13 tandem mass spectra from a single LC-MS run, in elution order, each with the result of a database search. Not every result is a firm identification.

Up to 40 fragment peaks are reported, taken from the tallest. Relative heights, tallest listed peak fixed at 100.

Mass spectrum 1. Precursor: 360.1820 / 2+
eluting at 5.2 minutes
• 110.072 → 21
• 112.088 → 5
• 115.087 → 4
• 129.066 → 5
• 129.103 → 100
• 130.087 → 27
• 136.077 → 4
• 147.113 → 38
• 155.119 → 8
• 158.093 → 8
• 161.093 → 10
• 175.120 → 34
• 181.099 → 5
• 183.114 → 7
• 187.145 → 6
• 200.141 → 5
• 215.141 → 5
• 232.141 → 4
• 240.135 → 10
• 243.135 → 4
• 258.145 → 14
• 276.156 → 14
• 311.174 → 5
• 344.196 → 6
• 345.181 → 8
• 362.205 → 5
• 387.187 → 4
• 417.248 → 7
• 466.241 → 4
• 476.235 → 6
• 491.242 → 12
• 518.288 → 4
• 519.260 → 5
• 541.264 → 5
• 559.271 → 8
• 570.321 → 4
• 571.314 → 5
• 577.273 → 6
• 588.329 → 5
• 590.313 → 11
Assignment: unidentified

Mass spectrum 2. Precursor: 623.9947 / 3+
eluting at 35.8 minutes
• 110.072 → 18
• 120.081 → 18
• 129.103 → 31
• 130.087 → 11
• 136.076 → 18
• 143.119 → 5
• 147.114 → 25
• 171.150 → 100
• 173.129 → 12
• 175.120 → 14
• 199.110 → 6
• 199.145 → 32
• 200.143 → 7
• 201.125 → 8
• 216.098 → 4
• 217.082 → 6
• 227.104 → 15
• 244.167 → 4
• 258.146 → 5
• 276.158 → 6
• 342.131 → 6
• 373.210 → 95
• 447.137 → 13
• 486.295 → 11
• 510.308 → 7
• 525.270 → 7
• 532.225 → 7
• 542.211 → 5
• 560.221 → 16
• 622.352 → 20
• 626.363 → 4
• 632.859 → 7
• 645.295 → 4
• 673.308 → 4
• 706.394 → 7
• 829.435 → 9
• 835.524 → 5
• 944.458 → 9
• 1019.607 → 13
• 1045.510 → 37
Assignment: EETVFGSTPSPARPLGPK
Confidence in the match: 90%
Explained peaks:
120.081: imm(F)
129.103: y1-H2O
130.087: y1-NH3
147.114: y1
244.167: y2
342.131: b3-H2O
510.308: y10²⁺
632.859: y13²⁺
645.295: b6-H2O
706.394: y14²⁺
835.524: y8
1019.607: y10

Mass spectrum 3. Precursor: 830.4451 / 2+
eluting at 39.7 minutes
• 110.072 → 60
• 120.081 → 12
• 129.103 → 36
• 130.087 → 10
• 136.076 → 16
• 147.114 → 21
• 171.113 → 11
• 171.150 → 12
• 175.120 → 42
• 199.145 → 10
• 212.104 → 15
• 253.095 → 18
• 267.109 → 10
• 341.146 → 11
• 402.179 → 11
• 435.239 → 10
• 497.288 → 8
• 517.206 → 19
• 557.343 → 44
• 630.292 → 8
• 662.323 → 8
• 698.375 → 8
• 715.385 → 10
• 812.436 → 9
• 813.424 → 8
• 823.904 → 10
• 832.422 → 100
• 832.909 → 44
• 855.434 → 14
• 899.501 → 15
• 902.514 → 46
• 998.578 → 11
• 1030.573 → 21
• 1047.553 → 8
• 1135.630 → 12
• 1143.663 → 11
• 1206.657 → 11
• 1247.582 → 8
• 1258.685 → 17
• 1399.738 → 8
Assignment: NPELAHVLNDPATLR
Confidence in the match: 99%
Explained peaks:
110.072: imm(H)
175.120: y1
212.104: b2
341.146: b3
557.343: y5
662.323: b6
899.501: y8
998.578: y9
1135.630: y10
1206.657: y11

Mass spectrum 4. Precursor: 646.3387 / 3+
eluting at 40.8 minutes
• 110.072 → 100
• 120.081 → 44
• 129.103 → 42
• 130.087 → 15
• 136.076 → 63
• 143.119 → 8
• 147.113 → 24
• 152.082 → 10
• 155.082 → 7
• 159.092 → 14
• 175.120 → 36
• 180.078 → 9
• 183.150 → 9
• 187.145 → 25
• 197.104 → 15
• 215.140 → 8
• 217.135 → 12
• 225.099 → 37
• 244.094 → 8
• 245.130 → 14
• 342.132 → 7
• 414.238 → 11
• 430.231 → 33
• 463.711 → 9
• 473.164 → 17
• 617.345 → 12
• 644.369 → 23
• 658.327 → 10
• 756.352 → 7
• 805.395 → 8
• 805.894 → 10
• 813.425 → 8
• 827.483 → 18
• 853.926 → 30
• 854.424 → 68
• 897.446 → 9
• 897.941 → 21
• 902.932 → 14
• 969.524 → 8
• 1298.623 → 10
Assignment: FPGRDHESLAPIFTPPR
Confidence in the match: 90%
Explained peaks:
110.072: imm(H)
120.081: imm(F)
175.120: y1
217.135: a2
245.130: b2
414.238: y7²⁺
463.711: b8²⁺
617.345: y5
827.483: y7

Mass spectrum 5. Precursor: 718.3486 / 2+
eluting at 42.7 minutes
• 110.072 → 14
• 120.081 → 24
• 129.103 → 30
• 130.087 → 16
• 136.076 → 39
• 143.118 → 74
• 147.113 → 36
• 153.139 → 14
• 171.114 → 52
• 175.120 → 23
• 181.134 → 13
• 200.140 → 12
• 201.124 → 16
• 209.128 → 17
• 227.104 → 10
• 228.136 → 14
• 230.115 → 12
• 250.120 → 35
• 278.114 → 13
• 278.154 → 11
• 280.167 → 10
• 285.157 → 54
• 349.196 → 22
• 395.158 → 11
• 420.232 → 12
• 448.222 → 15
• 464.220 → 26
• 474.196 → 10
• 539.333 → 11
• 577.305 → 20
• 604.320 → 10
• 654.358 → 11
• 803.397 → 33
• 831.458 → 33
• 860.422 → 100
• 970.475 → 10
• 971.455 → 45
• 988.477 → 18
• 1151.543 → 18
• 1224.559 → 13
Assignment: GLNYQGPELDAMK
Confidence in the match: 99%
Explained peaks:
129.103: y1-H2O
130.087: y1-NH3
136.076: imm(Y)
143.118: a2
147.113: y1
171.114: b2
200.140: LN-CO internal
227.104: PE internal
228.136: LN internal
250.120: NY-CO internal
278.114: NY internal
278.154: y2
285.157: b3
349.196: y3
448.222: b4
464.220: y4
577.305: y5
803.397: y7
860.422: y8
970.475: y9-H2O
971.455: y9-NH3
988.477: y9
1151.543: y10

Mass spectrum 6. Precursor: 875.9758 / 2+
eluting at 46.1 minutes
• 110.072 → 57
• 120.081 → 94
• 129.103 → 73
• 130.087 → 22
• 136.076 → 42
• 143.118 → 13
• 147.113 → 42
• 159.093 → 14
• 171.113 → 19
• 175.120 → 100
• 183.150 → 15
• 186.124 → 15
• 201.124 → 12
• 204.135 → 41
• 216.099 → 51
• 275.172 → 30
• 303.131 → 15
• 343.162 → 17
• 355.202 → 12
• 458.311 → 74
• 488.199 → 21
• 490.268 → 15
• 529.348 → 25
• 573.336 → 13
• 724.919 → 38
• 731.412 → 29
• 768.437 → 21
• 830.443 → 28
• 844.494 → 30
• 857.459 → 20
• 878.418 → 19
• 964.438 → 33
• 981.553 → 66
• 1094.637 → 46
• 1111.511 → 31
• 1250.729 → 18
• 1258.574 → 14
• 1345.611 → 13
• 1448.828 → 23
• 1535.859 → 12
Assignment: SQSPTGVIHLSDQLLR
Confidence in the match: 99%
Explained peaks:
110.072: imm(H)
175.120: y1
201.124: LS internal
216.099: b2
303.131: b3
343.162: SPTG internal
355.202: PTGV internal
529.348: y4
724.919: y13²⁺
731.412: y6
768.437: y14²⁺
844.494: y7
981.553: y8
1094.637: y9
1250.729: y11
1448.828: y13
1535.859: y14

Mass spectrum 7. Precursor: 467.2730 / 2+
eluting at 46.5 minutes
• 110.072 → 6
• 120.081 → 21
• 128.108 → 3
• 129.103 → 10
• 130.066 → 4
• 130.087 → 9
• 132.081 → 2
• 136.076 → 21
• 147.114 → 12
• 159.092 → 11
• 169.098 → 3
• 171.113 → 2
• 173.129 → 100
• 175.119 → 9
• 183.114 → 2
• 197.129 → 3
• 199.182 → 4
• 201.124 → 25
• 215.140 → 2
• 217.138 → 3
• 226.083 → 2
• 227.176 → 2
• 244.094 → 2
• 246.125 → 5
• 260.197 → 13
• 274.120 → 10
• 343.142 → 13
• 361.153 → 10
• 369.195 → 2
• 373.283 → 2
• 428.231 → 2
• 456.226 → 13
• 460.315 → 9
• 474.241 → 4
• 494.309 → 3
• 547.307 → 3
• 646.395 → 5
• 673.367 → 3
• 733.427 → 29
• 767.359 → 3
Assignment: SLSWSIIK
Confidence in the match: 99%
Explained peaks:
129.103: y1-H2O
130.087: y1-NH3
147.114: y1
159.092: imm(W)
173.129: a2
183.114: b2-H2O
199.182: II-CO internal
201.124: b2
227.176: II internal
246.125: SW-CO internal
260.197: y2
274.120: SW internal
343.142: SWS-H2O internal
361.153: SWS internal
373.283: y3
456.226: b4-H2O
460.315: y4
474.241: b4
646.395: y5
733.427: y6

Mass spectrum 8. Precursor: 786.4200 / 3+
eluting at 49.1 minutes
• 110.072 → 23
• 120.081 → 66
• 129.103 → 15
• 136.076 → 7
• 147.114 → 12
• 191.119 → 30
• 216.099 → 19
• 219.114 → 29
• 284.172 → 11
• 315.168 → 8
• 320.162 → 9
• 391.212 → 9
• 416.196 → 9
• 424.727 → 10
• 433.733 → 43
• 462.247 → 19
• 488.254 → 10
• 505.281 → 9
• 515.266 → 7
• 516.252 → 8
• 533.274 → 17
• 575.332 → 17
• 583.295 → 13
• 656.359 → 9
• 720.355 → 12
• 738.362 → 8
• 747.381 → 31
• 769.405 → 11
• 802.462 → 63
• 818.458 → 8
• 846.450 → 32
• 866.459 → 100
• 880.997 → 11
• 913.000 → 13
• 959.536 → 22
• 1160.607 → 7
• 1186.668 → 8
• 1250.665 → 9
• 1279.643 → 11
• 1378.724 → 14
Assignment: FATNVPGVHAIGDVIPGPM[Oxidation]LAHK
Confidence in the match: 99%
Explained peaks:
110.072: imm(H)
120.081: imm(F)
129.103: y1-H2O
147.114: y1
191.119: a2
216.099: TN internal
219.114: b2
284.172: y2
315.168: TNV internal
320.162: b3
391.212: PGVH internal
416.196: b4-H2O
433.733: y8²⁺
462.247: b9²⁺
505.281: a5
515.266: b5-H2O
516.252: b5-NH3
533.274: b5
575.332: PGVHAI internal
583.295: PGPM[Oxidation]LA internal
769.405: y7
802.462: y8-CH4SO
866.459: y8
880.997: y18-CH4SO²⁺
913.000: y18²⁺
1186.668: y12-CH4SO
1250.665: y12
1279.643: b13
1378.724: b14

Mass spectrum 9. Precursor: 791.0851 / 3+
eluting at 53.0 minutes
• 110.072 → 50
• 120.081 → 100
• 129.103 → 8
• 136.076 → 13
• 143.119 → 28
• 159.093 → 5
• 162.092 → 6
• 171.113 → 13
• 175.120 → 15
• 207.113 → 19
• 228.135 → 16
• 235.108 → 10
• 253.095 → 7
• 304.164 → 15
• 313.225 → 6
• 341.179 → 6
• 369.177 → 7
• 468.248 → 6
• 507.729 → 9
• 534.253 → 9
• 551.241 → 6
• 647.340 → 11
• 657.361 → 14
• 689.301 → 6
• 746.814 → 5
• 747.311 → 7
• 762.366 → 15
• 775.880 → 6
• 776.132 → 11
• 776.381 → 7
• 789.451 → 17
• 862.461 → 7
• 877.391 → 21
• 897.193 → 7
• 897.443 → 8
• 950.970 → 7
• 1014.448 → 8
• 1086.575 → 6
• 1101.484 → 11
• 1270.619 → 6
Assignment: AVGIYASLVNINAYHQPGVEAGK
Confidence in the match: 60%
Explained peaks:
110.072: imm(H)
129.103: y1-H2O
136.076: imm(Y)
143.119: a2
171.113: b2
228.135: b3
657.361: y7
1270.619: y12
Probable second peptide in the scan: FSQGLAQDPTTRRIWFGIATAHDFESHDDITEER, charge 5, m/z 790.18; its peaks: y1 175.120, b2 235.108, y2 304.164, y4 534.253, y5 647.340, y6 762.366, y7 877.391, y8 1014.448, y9 1101.484

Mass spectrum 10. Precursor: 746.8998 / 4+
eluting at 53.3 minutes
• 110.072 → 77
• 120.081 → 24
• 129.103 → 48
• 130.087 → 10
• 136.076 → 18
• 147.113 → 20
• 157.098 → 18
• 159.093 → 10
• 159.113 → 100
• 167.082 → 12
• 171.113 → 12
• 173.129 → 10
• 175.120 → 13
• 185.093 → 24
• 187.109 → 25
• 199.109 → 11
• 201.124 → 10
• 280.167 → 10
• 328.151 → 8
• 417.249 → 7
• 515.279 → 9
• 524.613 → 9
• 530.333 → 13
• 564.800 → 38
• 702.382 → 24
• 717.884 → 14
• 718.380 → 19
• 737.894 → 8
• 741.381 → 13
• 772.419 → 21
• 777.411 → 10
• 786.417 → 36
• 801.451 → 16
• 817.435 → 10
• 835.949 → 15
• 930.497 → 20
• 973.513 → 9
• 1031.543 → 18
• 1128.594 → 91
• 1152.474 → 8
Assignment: SVPSLSLQDIPREPTHVPTEVGDINGVK
Confidence in the match: 90%
Explained peaks:
110.072: imm(H)
129.103: y1-H2O
130.087: y1-NH3
147.113: y1
157.098: VG internal
159.113: a2
167.082: PS-H2O internal
171.113: PT-CO internal
173.129: SL-CO internal
185.093: PS internal
187.109: b2
199.109: PT internal
201.124: SL internal
328.151: EPT internal
417.249: y4
530.333: y5
564.800: y11²⁺
702.382: y7
801.451: y8
930.497: y9
1031.543: y10
1128.594: y11

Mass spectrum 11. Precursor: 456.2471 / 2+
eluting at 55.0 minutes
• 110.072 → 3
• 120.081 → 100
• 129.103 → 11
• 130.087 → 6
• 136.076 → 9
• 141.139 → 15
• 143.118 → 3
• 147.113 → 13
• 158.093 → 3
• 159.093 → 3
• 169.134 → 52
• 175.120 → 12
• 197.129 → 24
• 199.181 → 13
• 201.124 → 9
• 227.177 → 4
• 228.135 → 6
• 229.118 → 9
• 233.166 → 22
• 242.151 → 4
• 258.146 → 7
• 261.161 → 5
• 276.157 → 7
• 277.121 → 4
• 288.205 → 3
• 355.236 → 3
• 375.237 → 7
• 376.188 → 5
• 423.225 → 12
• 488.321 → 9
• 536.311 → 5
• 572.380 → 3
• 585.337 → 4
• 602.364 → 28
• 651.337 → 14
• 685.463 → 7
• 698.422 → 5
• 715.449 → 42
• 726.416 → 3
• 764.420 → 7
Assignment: FLDIFEK
Confidence in the match: 99%
Explained peaks:
120.081: imm(F)
129.103: y1-H2O
130.087: y1-NH3
147.113: y1
201.124: LD-CO internal
229.118: LD internal
233.166: a2
258.146: y2-H2O
261.161: b2
276.157: y2
277.121: FE internal
376.188: b3
423.225: y3
536.311: y4
651.337: y5
764.420: y6

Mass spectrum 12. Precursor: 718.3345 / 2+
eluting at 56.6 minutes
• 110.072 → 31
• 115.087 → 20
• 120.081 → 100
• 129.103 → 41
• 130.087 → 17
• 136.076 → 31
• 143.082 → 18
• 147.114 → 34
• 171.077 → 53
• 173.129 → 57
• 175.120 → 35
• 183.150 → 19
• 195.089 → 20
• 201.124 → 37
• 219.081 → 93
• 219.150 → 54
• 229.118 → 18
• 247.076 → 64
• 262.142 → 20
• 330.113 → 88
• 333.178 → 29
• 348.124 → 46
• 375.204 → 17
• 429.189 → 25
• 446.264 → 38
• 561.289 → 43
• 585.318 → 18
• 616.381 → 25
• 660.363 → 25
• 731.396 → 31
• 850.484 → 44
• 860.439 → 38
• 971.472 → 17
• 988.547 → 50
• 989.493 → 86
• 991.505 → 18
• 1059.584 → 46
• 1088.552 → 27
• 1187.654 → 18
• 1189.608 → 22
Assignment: DMTVEEAVDLADK
Confidence in the match: 99%
Explained peaks:
129.103: y1-H2O
130.087: y1-NH3
147.114: y1
173.129: TV-CO internal
201.124: TV internal
219.081: a2
229.118: VE internal
247.076: b2
262.142: y2
330.113: b3-H2O
333.178: y3
348.124: b3
446.264: y4
561.289: y5
660.363: y6
731.396: y7
860.439: y8
971.472: y9-H2O
989.493: y9
1088.552: y10
1189.608: y11

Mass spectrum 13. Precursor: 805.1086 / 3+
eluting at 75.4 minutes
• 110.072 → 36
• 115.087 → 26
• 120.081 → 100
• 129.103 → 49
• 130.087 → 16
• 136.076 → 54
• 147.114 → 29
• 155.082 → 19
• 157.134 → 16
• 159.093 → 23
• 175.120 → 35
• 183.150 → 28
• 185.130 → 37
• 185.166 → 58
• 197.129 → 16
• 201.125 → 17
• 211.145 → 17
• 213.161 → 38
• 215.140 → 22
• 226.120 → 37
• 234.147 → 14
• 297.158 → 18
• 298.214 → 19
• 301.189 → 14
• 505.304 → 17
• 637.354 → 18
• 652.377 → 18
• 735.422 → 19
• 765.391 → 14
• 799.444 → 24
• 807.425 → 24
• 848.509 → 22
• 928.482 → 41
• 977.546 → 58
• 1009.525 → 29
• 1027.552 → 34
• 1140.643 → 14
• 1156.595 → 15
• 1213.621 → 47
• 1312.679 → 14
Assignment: VIVNTHAIEPQALVEFFGTLSK
Confidence in the match: 99%
Explained peaks:
110.072: imm(H)
120.081: imm(F)
129.103: y1-H2O
130.087: y1-NH3
147.114: y1
157.134: AI-CO internal
185.130: AI internal
185.166: a2
197.129: TL-H2O internal
201.125: LS internal
213.161: b2
215.140: TL internal
226.120: PQ internal
234.147: y2
297.158: PQA internal
505.304: y5
637.354: b12²⁺
652.377: y6
735.422: b7
799.444: y7
848.509: b8
928.482: y8
977.546: b9
1009.525: y9-H2O
1027.552: y9
1140.643: y10

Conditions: Proteins were proteolysed with trypsin. Precursors were fragmented using HCD.